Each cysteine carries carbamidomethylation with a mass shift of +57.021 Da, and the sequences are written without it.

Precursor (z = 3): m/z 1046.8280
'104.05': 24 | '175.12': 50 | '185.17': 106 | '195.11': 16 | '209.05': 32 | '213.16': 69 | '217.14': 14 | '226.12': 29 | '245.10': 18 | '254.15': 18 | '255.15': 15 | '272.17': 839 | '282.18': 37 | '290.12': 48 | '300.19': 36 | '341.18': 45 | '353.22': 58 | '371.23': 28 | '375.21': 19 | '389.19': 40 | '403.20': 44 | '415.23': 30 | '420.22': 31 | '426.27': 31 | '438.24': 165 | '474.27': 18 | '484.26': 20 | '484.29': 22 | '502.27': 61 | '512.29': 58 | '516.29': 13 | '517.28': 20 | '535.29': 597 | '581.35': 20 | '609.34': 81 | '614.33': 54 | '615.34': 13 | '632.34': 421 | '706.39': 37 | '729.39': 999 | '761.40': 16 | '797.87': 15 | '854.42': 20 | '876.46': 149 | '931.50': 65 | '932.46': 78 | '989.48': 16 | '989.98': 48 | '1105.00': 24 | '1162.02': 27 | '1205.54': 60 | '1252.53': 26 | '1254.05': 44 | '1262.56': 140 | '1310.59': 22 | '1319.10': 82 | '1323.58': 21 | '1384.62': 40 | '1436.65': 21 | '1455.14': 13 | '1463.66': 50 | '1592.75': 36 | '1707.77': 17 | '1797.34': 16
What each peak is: [(175.12, "y1"), (272.17, "y2"), (797.87, "y15++"), (854.42, "y16++"), (932.46, "y18++"), (989.98, "y19++"), (1105.00, "y21++"), (1162.02, "y22++"), (1205.54, "y23++"), (1262.56, "y24++"), (1319.10, "y25++"), (1384.62, "y26++"), (1463.66, "y28++"), (213.16, "b2"), (300.19, "b3"), (371.23, "b4"), (502.27, "b5"), (729.39, "b7"), (255.15, "y2-NH3"), (1254.05, "y24-NH3++"), (1310.59, "y25-NH3++"), (1455.14, "y28-NH3++"), (282.18, "b3-H2O"), (353.22, "b4-H2O"), (484.26, "b5-H2O"), (185.17, "a2"), (474.27, "a5"), (290.12, "int. SAM"), (403.20, "int. LSAM"), (104.05, "M immonium")]
Peptide: VLSAMINSNDDN[Deamidated]GVLAGNWSGTYTGGRDPR
Estimated confidence: probable
PTMs: deamidation on N12 | Theoretical neutral mass: 3137.4472 Da | Order not shown by the fragments: V1-L2, G13-V14, A16-D28

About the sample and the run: The sample material stems from Homo sapiens. Sample details: material: stimulated saliva; extract: LysC and trypsin digest; method: nano-LC C18 reversed phase, Q Exactive HF, top12 DDA HCD. Peptides were produced with trypsin as the protease. The spectra were recorded with HCD fragmentation.